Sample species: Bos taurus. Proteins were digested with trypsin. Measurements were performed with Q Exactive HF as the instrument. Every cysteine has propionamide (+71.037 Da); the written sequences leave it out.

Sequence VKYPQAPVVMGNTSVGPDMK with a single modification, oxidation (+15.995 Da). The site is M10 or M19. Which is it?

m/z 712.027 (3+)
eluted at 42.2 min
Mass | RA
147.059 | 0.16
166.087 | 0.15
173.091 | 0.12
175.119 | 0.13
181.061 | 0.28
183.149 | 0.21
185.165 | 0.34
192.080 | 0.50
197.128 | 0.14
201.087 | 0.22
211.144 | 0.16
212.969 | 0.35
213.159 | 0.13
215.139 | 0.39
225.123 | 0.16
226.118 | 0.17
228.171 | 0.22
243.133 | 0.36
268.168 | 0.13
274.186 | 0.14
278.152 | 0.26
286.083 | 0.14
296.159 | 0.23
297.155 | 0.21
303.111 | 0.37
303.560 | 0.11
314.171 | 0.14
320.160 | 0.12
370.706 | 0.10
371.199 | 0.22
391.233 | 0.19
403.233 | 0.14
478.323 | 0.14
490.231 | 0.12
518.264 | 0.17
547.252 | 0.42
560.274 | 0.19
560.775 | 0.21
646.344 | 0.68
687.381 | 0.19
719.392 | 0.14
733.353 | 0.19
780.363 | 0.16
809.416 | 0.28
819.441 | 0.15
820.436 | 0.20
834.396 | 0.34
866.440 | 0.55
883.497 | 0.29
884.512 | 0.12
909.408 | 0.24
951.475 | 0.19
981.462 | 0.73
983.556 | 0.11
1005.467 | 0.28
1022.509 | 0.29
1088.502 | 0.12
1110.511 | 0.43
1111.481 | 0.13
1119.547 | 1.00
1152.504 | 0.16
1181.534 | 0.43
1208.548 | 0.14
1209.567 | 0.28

What is seen for y5 at 547.252, y8 at 834.396 and y10 at 1005.467 fits M10 and does not fit M19. The residue carrying it is M10: VKYPQAPVVM[+15.9949]GNTSVGPDMK.

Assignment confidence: 0.99
Fragment matches: 211.144 b2-NH3 | 228.171 b2 | 278.152 y2 | 391.233 b3 | 490.231 y4 | 547.252 y5 | 687.381 b6 | 733.353 y7 | 834.396 y8 | 883.497 b8 | 1005.467 y10 | 1088.502 y11-CH4SO | 1152.504 y11
Another precursor seems to contribute: ELAEDGYSGVEVR [z=2] - 175.119 y1 | 243.133 b2 | 274.186 y2 | 314.171 b3 | 809.416 y7 | 866.440 y8 | 981.462 y9 | 1181.534 y11